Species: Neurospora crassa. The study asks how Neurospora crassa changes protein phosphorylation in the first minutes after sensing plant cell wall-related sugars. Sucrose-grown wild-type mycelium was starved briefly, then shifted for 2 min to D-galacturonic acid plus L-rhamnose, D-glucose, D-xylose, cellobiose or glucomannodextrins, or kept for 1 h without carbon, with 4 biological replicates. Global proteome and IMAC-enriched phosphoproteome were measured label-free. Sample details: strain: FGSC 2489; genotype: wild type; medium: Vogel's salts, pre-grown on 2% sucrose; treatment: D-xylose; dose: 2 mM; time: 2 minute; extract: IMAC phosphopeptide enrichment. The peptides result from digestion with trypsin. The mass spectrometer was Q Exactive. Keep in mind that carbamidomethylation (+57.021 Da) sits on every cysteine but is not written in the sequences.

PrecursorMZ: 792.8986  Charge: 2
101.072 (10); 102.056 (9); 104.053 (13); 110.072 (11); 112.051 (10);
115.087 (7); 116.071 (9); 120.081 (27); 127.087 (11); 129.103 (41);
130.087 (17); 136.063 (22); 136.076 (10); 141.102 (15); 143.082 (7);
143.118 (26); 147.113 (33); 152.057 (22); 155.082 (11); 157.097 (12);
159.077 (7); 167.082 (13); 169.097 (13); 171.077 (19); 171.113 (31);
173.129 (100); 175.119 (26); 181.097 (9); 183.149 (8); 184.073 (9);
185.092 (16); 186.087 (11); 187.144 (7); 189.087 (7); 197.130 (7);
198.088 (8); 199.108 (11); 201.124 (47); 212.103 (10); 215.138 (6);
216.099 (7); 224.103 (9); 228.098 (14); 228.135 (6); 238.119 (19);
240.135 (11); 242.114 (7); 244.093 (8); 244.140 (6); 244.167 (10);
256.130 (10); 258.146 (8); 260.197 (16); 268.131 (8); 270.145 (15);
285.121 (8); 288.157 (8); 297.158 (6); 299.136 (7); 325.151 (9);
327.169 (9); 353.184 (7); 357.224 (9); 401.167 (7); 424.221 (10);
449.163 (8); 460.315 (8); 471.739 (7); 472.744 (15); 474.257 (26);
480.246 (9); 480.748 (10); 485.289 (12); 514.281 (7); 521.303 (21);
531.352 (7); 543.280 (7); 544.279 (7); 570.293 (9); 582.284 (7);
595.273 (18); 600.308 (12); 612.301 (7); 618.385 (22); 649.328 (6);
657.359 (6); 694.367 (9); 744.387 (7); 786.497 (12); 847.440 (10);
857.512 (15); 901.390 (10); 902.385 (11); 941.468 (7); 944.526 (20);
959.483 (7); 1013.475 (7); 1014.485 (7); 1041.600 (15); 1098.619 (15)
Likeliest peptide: SISTGPSAS[+79.9663]VSASLLK (confidence 0.70); alternatively SISTGPS[+79.9663]ASVSASLLK (confidence 0.30)
Source protein: Cell division control protein (NCU02776, Q7SE18); Neutral mass: 1583.783 Da
Peak assignments, assuming the first:
y1-H2O: 129.103
y1-NH3: 130.087
y1: 147.113
a2: 173.129
b2: 201.124
int. GPS-H2O: 224.103
int. TGP-H2O: 238.119
int. VSA-H2O: 240.135
int. GPS: 242.114
int. TGP: 256.130
int. VSA: 258.146
y2: 260.197
b3-H2O: 270.145
b3: 288.157
y4: 460.315
y11-H3PO4(2+): 521.303
y5: 531.352
b6: 543.280
y11(2+): 570.293
b7-H2O: 612.301
y6: 618.385
y13(2+): 649.328
y9-H3PO4: 857.512
y11-H3PO4: 1041.600
y12-H3PO4: 1098.619